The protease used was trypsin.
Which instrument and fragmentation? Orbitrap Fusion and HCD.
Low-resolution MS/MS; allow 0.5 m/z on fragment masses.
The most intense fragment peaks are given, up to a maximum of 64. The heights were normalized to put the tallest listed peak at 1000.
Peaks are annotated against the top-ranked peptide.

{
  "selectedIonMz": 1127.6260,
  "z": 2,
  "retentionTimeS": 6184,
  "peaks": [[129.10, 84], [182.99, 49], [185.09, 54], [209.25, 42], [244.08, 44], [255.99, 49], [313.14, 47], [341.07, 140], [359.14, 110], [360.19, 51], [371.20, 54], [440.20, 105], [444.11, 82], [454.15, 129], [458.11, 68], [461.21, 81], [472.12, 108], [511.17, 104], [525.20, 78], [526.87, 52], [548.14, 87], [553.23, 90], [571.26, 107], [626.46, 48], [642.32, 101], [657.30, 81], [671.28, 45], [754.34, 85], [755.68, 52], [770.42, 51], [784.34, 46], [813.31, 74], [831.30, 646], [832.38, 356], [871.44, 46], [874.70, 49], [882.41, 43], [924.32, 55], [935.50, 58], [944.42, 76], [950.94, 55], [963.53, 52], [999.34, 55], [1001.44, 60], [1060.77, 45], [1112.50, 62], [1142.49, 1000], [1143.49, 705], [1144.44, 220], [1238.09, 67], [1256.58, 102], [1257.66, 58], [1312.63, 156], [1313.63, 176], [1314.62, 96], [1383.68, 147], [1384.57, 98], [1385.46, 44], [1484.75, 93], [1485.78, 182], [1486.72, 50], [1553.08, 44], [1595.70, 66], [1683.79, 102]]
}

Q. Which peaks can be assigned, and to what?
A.
y(5)	461.21
y(6)	548.14
y(8)	831.30
y(9)	944.42
y(11)	1142.49
y(13)	1312.63
y(13)^2	657.30
y(14)	1383.68
y(15)	1484.75
y(17)	1683.79
b(2)	185.09
b(4)	359.14
b(5)	472.12
b(6)	571.26
b(7)	642.32
b(8)	770.42
b(9)	871.44
b(11)	999.34
b(12)	1112.50
y(1)-H2O	129.10
y(8)-H2O	813.31
y(16)-NH3	1595.70
b(4)-H2O	341.07
b(5)-H2O	454.15
b(6)-H2O	553.23
b(10)-H2O	924.32
a(3)	244.08
y(5)-NH3 or a(5)	444.11
y(8) M+1	832.38
y(11) M+1	1143.49
y(14) M+1	1384.57

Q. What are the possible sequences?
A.
- IASSIVAQTAGIPTLPWSGSGLK	firm, 99%

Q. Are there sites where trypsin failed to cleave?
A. The peptide contains none.

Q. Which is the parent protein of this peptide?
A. acetyl-CoA carboxylase (acaca.S, A0A1L8H7I7), residues 244 to 266; it is shared, with other genes numbering 2.

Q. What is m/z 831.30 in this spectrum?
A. Ion y(8) is the peak at m/z 831.30: the last 8 residues (PWSGSGLK), charge 1+.

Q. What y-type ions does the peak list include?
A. y5, y6, y8, y9, y11, y13, y14, y15 and y17.